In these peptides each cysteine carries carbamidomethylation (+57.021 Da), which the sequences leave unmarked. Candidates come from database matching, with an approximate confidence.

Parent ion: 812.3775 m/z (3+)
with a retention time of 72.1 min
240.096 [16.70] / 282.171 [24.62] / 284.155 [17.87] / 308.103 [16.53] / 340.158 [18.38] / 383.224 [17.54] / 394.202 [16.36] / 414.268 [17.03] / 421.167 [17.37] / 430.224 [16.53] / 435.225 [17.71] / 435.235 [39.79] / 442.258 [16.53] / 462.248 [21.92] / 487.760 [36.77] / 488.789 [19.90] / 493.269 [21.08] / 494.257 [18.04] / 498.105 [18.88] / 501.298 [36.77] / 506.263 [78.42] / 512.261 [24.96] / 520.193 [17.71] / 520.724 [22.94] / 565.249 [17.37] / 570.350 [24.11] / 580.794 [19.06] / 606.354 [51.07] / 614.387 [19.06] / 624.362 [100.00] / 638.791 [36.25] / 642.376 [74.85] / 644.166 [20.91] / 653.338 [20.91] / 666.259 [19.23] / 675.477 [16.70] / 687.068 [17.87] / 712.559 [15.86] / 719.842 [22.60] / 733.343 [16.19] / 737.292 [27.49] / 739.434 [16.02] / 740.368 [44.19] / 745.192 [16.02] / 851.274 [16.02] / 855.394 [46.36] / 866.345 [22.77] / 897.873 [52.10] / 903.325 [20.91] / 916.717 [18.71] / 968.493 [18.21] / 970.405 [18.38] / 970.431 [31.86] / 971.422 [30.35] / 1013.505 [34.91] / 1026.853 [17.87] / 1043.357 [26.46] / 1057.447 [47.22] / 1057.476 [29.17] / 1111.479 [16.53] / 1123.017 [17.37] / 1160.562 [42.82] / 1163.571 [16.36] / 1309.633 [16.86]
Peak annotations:
mz,ion
624.36,b(6)-H2O
506.26,y(4)
642.38,b(6)
1057.45,y(9)
855.39,y(7)
740.37,y(6)
1160.56,b(11)
435.24,y(3)
1013.51,b(10)
970.43,y(8)
512.26,b(5)-NH3
520.72,y(9)-NH3 2+
653.34,y(5)
421.17,FASD internal
430.22,b(4)
1111.48,y(10)-NH3
739.43,b(7)
Peptide call: QTVTVLPGGCFFASDDSFAM[Oxidation]IR
Probability correct: 0.99
Mods: oxidation on M20; Calculated monoisotopic mass: 2434.1297 Da; Intensity explained: 40%; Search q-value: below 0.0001; Observed mass: 2434.111 Da

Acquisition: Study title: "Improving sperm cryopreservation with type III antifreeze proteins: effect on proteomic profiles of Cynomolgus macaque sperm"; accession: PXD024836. Experimental condition: organism: Macaca fascicularis; material: sperm. Protein digestion was performed with trypsin. The instrument was timsTOF Pro.